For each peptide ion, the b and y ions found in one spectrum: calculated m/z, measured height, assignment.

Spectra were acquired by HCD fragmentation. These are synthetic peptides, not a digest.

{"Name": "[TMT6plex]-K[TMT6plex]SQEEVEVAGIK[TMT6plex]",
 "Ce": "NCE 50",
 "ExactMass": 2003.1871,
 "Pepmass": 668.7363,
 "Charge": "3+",
 "peakList": [[294.218, 9, "b(1) 2+"], [337.734, 14, "b(2) 2+"], [376.276, 75, "y(1)"], [401.763, 37, "b(3) 2+"], [466.284, 69, "b(4) 2+"], [489.360, 15, "y(2)"], [530.806, 100, "b(5) 2+"], [546.381, 34, "y(3)"], [580.340, 17, "b(6) 2+"], [587.428, 21, "b(1)"], [617.418, 36, "y(4)"], [644.861, 18, "b(7) 2+"], [694.395, 2, "b(8) 2+"], [716.487, 7, "y(5)"], [845.529, 3, "y(6)"], [931.561, 15, "b(4)"], [1060.604, 18, "b(5)"], [1159.672, 3, "b(6)"], [1288.715, 4, "b(7)"]]}

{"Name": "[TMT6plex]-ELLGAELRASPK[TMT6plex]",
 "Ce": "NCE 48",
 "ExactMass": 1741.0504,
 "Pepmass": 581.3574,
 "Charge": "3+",
 "peakList": [[237.168, 11, "y(2) 2+"], [316.202, 16, "y(4) 2+"], [359.213, 100, "b(1)"], [376.276, 43, "y(1)"], [394.253, 3, "y(5) 2+"], [450.795, 27, "y(6) 2+"], [472.297, 69, "b(2)"], [473.328, 81, "y(2)"], [556.337, 7, "b(8) 2+"], [560.361, 20, "y(3)"], [579.346, 5, "y(9) 2+"], [585.381, 32, "b(3)"], [591.856, 2, "b(9) 2+"], [631.398, 24, "y(4)"], [635.888, 4, "y(10) 2+"], [642.402, 64, "b(4)"], [692.430, 6, "y(11) 2+"], [713.440, 34, "b(5)"], [842.482, 35, "b(6)"], [900.583, 2, "y(6)"], [955.566, 6, "b(7)"], [1157.684, 2, "y(9)"]]}

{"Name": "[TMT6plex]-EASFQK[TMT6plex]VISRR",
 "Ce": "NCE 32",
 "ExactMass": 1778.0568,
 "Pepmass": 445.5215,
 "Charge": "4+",
 "peakList": [[175.119, 47, "y(1)"], [209.630, 2, "y(3) 2+"], [266.172, 5, "y(4) 2+"], [315.706, 5, "y(5) 2+"], [329.892, 2, "y(6) 3+"], [331.220, 5, "y(2)"], [359.213, 14, "b(1)"], [418.252, 30, "y(3)"], [421.601, 7, "y(8) 3+"], [430.250, 23, "b(2)"], [474.291, 16, "y(10) 3+"], [494.335, 25, "y(6) 2+"], [517.282, 100, "b(3)"], [531.336, 25, "y(4)"], [535.656, 28, "b(10) 3+"], [558.364, 14, "y(7) 2+"], [575.337, 91, "b(6) 2+"], [624.871, 26, "b(7) 2+"], [630.405, 11, "y(5)"], [631.898, 5, "y(8) 2+"], [664.350, 37, "b(4)"], [675.414, 9, "y(9) 2+"], [710.933, 12, "y(10) 2+"], [724.929, 9, "b(9) 2+"], [792.409, 5, "b(5)"]]}

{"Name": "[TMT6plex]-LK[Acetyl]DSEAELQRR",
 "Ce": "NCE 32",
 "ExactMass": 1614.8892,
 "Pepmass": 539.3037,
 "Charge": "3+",
 "peakList": [[175.119, 31, "y(1)"], [286.685, 29, "y(4) 2+"], [314.697, 4, "b(3) 2+"], [343.254, 7, "b(1)"], [358.213, 10, "b(4) 2+"], [386.725, 60, "y(6) 2+"], [494.762, 100, "y(8) 2+"], [513.360, 13, "b(2)"], [628.387, 57, "b(3)"], [637.328, 6, "y(10) 2+"], [715.419, 15, "b(4)"], [721.396, 14, "b(10) 2+"], [844.461, 28, "b(5)"], [915.498, 8, "b(6)"], [1044.541, 11, "b(7)"]]}

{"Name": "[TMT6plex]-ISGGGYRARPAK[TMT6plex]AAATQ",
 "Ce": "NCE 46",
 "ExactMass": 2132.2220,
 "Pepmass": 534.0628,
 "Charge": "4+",
 "peakList": [[147.076, 100, "y(1)"], [248.124, 41, "y(2)"], [319.161, 1, "y(3)"], [343.254, 46, "b(1)"], [383.223, 11, "b(9) 3+"], [430.286, 20, "b(2)"], [439.253, 4, "b(11) 3+"], [445.269, 2, "y(7) 2+"], [460.761, 17, "b(7) 2+"], [487.308, 29, "b(3)"], [496.280, 6, "b(8) 2+"], [511.633, 4, "y(12) 3+"], [530.641, 2, "y(13) 3+"], [544.329, 42, "b(4)"], [549.648, 2, "y(14) 3+"], [558.339, 2, "b(12) 3+"], [571.846, 4, "y(9) 2+"], [574.330, 7, "b(9) 2+"], [582.018, 5, "b(13) 3+"], [597.666, 13, "y(16) 3+"], [601.351, 61, "b(5)"], [605.697, 18, "b(14) 3+"], [607.364, 12, "y(10) 2+"], [629.376, 5, "b(15) 3+"], [658.375, 27, "b(11) 2+"], [764.414, 18, "b(6)"], [823.968, 8, "y(14) 2+"], [852.479, 8, "y(15) 2+"], [895.995, 10, "y(16) 2+"], [986.583, 6, "y(8)"]]}

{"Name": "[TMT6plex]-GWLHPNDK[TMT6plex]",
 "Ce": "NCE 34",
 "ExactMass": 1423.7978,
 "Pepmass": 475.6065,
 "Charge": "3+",
 "peakList": [[287.192, 5, "b(1)"], [303.176, 2, "y(3) 2+"], [351.703, 74, "y(4) 2+"], [362.211, 14, "b(4) 2+"], [376.276, 31, "y(1)"], [420.232, 3, "y(5) 2+"], [467.758, 4, "b(6) 2+"], [473.271, 42, "b(2)"], [491.303, 33, "y(2)"], [586.355, 100, "b(3)"], [605.346, 59, "y(3)"], [702.398, 60, "y(4)"], [723.414, 42, "b(4)"]]}